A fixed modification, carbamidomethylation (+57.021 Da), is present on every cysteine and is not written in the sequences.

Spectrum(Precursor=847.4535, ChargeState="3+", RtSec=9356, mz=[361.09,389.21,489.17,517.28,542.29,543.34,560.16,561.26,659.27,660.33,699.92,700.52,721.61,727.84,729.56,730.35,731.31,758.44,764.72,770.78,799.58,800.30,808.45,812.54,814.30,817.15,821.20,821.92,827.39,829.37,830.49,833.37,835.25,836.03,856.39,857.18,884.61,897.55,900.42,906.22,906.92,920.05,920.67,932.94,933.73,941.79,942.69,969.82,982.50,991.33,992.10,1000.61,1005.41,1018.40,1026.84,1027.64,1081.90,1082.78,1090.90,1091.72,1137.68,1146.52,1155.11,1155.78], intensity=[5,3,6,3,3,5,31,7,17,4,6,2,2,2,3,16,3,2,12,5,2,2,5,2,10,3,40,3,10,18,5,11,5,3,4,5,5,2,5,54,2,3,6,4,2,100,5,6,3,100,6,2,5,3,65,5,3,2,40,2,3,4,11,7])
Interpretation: (carb)-GMEQAVNVAIENLKEISKPIEGK - fairly confident
Calculated mass: 2539.3316 Da; Error: +2.8 ppm; Protein match: Chaperonin GroEL (GroEL, A0A166U626); Organism: Bacillus subtilis; Order not shown by the fragments: V8-A9, I10-K14, E15-I16, S17-K18, P19-K23
Fragment matches:
  543.34 y(5)
  758.44 y(7) +SK
  1000.61 y(9) +EI
  799.58 y(14)^2
  884.61 y(16)^2 +VA
  941.79 y(17)^2 +N
  991.33 y(18)^2 +V
  1026.84 y(19)^2 +A
  1090.90 y(20)^2 +Q
  1155.11 y(21)^2 +E
  814.30 y(22)^3 +M
  361.09 b(3) +(carb)-GME
  489.17 b(4) +Q
  560.16 b(5) +A
  659.27 b(6) +V
  542.29 b(5)-H2O
  561.26 b(5) 13C
  660.33 b(6) 13C

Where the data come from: Sample: Bacillus subtilis subsp. subtilis str. 168. The proteins underwent trypsin digestion. Fragmentation was done with CID. Fragment masses are of low resolution, good to about 0.5 m/z.